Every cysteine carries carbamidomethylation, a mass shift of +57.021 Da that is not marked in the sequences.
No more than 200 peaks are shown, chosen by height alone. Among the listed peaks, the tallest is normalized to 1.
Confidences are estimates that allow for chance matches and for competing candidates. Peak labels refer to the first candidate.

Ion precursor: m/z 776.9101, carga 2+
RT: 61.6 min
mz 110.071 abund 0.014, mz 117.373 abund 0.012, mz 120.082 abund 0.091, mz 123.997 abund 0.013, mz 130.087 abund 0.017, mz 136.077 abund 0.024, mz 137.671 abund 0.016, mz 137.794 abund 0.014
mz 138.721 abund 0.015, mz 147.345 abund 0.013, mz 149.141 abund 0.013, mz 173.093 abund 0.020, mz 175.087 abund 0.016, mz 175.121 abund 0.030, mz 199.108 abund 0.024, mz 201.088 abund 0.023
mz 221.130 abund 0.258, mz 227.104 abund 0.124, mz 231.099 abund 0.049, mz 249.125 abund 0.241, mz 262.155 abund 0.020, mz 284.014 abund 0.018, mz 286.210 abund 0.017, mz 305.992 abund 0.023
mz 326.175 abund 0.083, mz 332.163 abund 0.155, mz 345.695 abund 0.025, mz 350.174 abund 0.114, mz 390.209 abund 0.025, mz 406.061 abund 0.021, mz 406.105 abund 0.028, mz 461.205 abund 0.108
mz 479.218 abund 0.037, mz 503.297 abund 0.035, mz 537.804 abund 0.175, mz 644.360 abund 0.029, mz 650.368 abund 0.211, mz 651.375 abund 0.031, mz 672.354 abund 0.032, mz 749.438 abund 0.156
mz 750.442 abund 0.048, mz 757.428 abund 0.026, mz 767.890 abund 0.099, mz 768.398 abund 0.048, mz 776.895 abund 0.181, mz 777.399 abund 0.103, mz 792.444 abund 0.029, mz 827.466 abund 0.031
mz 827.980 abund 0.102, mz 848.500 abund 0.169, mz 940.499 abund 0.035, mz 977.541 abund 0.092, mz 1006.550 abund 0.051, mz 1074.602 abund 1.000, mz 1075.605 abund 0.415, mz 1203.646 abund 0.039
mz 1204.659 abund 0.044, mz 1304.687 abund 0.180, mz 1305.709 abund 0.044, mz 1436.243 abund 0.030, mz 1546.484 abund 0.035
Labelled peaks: 175.121 y1, 262.155 y2, 390.209 y3, 503.297 y4, 650.368 y5, 749.438 y6, 848.500 y7, 977.541 y8, 1074.602 y9, 537.804 y9++, 1203.646 y10, 1304.687 y11, 249.125 b2, 350.174 b3, 479.218 b4, 332.163 b3-H2O, 461.205 b4-H2O, 221.130 a2, 199.108 internal EP-CO, 227.104 internal EP, 231.099 internal TE, 326.175 internal PEV, 120.082 imm(F), 651.375 y5 13C, 750.442 y6 13C, 1075.605 y9 13C, 1204.659 y10 13C
Sequence: TFTEPEVVFLQSR - secure
Modifications: none; Elemental formula: C71H109N17O22; Theoretical neutral mass: 1551.7933 Da; Precursor mass error: +7.9 ppm; Intensity explained: 76%; Bonds covered: 11 of 12; Source protein: Arf-GAP domain and FG repeat-containing protein 2 (AGFG2, O95081); Measured neutral mass: 1551.806 Da; Residues the ladder does not order: T1-F2

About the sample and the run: Sample source (organism): Homo sapiens. Fragmentation was carried out by HCD.